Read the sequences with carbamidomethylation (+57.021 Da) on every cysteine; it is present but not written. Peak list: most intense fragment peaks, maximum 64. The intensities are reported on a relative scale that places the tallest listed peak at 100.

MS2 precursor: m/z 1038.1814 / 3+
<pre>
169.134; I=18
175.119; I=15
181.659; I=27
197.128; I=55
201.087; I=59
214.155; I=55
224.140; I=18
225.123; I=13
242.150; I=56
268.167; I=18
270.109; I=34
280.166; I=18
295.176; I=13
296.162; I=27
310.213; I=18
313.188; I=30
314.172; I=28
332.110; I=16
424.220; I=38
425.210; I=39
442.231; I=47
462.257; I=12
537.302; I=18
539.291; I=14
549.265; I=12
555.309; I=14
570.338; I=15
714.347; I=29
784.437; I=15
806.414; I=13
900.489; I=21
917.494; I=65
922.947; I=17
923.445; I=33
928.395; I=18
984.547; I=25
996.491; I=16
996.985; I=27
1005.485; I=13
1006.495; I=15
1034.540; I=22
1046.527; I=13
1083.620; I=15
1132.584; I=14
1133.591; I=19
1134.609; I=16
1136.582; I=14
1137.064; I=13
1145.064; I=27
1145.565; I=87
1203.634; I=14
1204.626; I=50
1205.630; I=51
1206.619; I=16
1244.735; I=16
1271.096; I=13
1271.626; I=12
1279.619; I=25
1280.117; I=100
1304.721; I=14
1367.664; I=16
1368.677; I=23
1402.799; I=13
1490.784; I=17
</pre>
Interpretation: QLAELPGDPTVFPGHWYSAEPSASLSEVK
Confidence: 90%
Modifications: none
Chemical formula: C142H210N34O45
Matched intensity: 47%
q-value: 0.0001
Protein match: Possible glyoxalase II (Hydroxyacylglutathione hydrolase) (GLX II) (Rv0634c, I6Y4A5)
Position in protein: 189-217
Measured neutral mass: 3111.522 Da
Residues whose order the peaks leave open: Q1-L2, P6-D8, P9-V11, P13-W16, Y17-A19, P21-L25, S26-K29
Annotated peaks: 214.16 [a2]; 224.14 [b2-H2O]; 225.12 [b2-NH3]; 242.15 [b2]; 268.17 [internal LPG]; 270.11 [internal PGD]; 295.18 [b3-H2O]; 296.16 [b3-NH3]; 313.19 [b3]; 314.17 [internal LAE]; 424.22 [b4-H2O]; 425.21 [b4-NH3]; 442.23 [b4]; 462.26 [y4]; 537.30 [b5-H2O]; 555.31 [b5]; 806.41 [b8-H2O]; 917.49 [y9]; 922.95 [y17^2]; 923.45 [y17^2 iso1]; 996.49 [y18^2]; 996.99 [y18^2 iso1]; 1005.49 [b10-NH3]; 1006.50 [b10-NH3 iso1]; 1046.53 [y10]; 1145.06 [y21^2]; 1271.10 [y24-NH3^2]; 1279.62 [y24^2]; 1367.66 [y13]; 1368.68 [y13 iso1]

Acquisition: The sample under study is from Mycobacterium tuberculosis H37Rv. Cleavage enzyme: trypsin. Data were collected on Orbitrap Eclipse.